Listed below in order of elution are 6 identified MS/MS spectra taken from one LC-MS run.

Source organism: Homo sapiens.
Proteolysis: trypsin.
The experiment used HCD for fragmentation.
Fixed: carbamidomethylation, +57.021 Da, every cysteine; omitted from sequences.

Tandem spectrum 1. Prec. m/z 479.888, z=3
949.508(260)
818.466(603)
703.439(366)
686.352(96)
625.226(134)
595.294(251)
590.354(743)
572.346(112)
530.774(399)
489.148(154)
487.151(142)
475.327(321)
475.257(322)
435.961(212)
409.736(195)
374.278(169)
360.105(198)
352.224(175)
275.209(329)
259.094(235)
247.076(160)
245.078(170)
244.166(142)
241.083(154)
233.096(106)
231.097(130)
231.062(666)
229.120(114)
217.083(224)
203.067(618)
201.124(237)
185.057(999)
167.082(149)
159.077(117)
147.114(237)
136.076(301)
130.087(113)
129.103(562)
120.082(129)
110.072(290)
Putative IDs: {"DDEEMDIDTVKK": 0.99}
Assigned peaks: [(147.114, "y1"), (275.209, "y2"), (374.278, "y3"), (475.327, "y4"), (590.354, "y5"), (703.439, "y6"), (352.224, "y6^2+"), (818.466, "y7"), (409.736, "y7^2+"), (949.508, "y8"), (475.257, "y8^2+"), (231.062, "b2"), (360.105, "b3"), (489.148, "b4"), (129.103, "y1-18"), (130.087, "y1-17"), (572.346, "y5-18"), (530.774, "y9-18^2+"), (595.294, "y10-18^2+"), (203.067, "a2"), (201.124, "internal TV"), (217.083, "internal DT"), (229.120, "internal DI"), (231.097, "internal EE-28"), (241.083, "internal EE-18"), (245.078, "internal DE"), (247.076, "internal MD"), (259.094, "internal EE")]

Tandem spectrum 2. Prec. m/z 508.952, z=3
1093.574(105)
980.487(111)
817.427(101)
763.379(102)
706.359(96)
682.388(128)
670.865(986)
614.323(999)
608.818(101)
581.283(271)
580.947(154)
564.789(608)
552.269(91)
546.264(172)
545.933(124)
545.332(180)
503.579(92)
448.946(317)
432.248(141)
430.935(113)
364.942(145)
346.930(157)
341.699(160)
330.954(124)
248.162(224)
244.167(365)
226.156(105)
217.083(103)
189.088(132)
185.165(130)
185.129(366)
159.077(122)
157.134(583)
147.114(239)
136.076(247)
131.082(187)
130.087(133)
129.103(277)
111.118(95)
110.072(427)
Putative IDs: {"ALIVASRGSTSAYTK": 0.90}
Assigned peaks: [(147.114, "y1"), (248.162, "y2"), (564.789, "y11^2+"), (614.323, "y12^2+"), (670.865, "y13^2+"), (185.129, "b2"), (129.103, "y1-18"), (130.087, "y1-17"), (552.269, "y5-17"), (157.134, "a2"), (131.082, "internal AS-28"), (159.077, "internal AS"), (189.088, "internal ST"), (136.076, "immonium Y")]

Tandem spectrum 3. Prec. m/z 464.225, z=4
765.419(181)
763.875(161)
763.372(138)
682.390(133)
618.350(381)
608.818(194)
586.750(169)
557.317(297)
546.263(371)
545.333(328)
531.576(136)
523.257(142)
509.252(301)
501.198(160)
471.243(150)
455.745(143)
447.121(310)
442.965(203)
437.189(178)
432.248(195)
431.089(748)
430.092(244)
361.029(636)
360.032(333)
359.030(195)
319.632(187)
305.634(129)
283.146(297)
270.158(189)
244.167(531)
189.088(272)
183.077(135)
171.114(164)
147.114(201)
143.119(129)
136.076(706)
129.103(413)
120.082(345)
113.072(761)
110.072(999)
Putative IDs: {"(ac)-ASENGHYELEHLSTPK": 0.90}
Assigned peaks: [(147.114, "y1"), (244.167, "y2"), (432.248, "y4"), (545.333, "y5"), (682.390, "y6"), (608.818, "y10^2+"), (501.198, "b5"), (319.632, "b6^2+"), (586.750, "b10^2+"), (437.189, "b11^3+"), (129.103, "y1-18"), (183.077, "b2-18"), (110.072, "immonium H"), (136.076, "immonium Y")]

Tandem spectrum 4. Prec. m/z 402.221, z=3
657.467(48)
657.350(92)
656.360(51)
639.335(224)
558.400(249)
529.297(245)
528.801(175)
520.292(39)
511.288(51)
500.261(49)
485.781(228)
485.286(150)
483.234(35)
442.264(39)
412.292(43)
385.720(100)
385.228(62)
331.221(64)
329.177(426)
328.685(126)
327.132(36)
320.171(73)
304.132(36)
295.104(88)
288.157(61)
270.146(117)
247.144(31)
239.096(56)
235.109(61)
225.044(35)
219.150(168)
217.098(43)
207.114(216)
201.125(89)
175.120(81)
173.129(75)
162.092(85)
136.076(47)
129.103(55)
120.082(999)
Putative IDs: {"FSSLLPGGN(deam)RR": 0.99}
Assigned peaks: [(175.120, "y1"), (331.221, "y2"), (657.350, "y6"), (329.177, "y6^2+"), (385.720, "y7^2+"), (442.264, "y8^2+"), (485.781, "y9^2+"), (529.297, "y10^2+"), (235.109, "b2"), (520.292, "y10-18^2+"), (217.098, "b2-18"), (304.132, "b3-18"), (207.114, "a2"), (173.129, "internal SL-28"), (201.125, "internal SL"), (270.146, "internal SSL-18"), (288.157, "internal SSL"), (327.132, "internal PGGN(deam)"), (483.234, "internal PGGN(deam)R"), (120.082, "immonium F")]

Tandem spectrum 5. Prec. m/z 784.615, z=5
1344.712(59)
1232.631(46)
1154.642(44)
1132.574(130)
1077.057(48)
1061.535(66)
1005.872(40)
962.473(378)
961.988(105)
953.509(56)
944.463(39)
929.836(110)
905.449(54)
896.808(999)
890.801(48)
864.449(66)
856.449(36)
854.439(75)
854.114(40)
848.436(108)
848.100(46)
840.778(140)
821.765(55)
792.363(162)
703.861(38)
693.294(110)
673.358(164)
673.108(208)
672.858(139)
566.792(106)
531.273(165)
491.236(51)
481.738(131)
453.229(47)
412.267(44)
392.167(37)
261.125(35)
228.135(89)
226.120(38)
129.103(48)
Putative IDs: {"PYMVSDVLGVAVPAGPLTTKPDYAGHQLQQIMEHKK": 0.90}
Assigned peaks: [(412.267, "y3"), (1154.642, "y9"), (961.988, "y16^2+"), (821.765, "y21^3+"), (840.778, "y22^3+"), (864.449, "y23^3+"), (1344.712, "y24^2+"), (896.808, "y24^3+"), (929.836, "y25^3+"), (953.509, "y26^3+"), (261.125, "b2"), (392.167, "b3"), (491.236, "b4"), (693.294, "b6"), (792.363, "b7"), (905.449, "b8"), (962.473, "b9"), (1061.535, "b10"), (1132.574, "b11"), (129.103, "y1-18"), (944.463, "b9-18"), (226.120, "internal PAG"), (228.135, "internal GVA")]

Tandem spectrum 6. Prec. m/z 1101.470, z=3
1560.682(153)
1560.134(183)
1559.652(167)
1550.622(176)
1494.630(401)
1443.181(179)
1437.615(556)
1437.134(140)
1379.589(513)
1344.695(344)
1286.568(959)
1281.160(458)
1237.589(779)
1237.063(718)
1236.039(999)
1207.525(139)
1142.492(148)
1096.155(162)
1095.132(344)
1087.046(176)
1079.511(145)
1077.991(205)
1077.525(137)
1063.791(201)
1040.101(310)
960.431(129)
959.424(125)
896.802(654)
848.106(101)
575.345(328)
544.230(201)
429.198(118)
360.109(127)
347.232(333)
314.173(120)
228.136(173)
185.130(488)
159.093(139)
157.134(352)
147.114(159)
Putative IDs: {"LAEDDWTGMESEEENKKDDEEMDIDTVK isolated at M+1": 0.90}
Assigned peaks: [(147.114, "y1"), (347.232, "y3"), (575.345, "y5"), (1079.511, "y9"), (1207.525, "y20^2+"), (1236.039, "y21^2+"), (1286.568, "y22^2+"), (1379.589, "y23^2+"), (1437.134, "y24^2+"), (1494.630, "y25^2+"), (185.130, "b2"), (314.173, "b3"), (429.198, "b4"), (544.230, "b5"), (960.431, "y16-18^2+"), (1550.622, "y26-17^2+"), (157.134, "a2"), (1095.132, "prec-18^3+"), (360.109, "internal EDD"), (159.093, "immonium W")]